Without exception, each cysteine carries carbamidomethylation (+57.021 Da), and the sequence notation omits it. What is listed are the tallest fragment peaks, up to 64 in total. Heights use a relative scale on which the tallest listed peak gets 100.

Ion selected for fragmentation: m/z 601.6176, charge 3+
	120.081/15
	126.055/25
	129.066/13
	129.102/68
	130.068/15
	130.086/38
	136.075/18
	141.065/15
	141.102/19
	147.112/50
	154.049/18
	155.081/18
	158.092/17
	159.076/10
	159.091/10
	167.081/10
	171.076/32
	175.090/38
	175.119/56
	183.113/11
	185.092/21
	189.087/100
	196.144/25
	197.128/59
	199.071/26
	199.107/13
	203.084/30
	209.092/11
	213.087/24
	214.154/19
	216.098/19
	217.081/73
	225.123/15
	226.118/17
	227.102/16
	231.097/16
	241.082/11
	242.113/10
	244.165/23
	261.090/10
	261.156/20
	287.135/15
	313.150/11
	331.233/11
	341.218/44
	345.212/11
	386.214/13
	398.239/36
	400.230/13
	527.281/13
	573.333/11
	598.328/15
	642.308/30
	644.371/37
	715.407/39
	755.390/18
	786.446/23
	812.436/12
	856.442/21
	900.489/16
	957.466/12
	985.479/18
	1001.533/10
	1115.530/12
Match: QLESETGTTEEHSLNK
Assignment confidence: 90%
Chemical formula: C73H119N21O32
Precursor error: -1.1 ppm
Bonds covered: 5 of 15
Protein: F-BAR and double SH3 domains protein 2 (FCHSD2, O94868)
Residues: 311-326
Taxon: Homo sapiens
Neutral mass: 1801.831 Da
Fragment matches:
y1 147.112
y2 261.156
y5 598.328
y8 957.466
y10 1115.530
y1-H2O 129.102
y1-NH3 130.086
b2-NH3 225.123
a2 214.154
Probably mixed in: SEETLDEGPPK (2+, m/z 601.28): b2 217.081, y2 244.165, y3 341.218, y4 398.239, y5 527.281, y6 642.308, y7 755.390, y8 856.442, y9 985.479

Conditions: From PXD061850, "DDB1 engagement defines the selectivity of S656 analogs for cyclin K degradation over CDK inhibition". Species: Homo sapiens. The study characterises S656, a molecular glue degrader that drives CRL4-dependent degradation of cyclin K, found in a phenotypic screen of primary acute myeloid leukemia specimens. Whole-proteome mass spectrometry compared OCI-AML5 cells treated for 5 hours with 8 µM S656 or DMSO vehicle in biological triplicate. Sample conditions: strain: OCI-AML5; material: cells. The peptides result from digestion with trypsin. For these measurements the instrument was Q Exactive HF and fragmentation was done by HCD.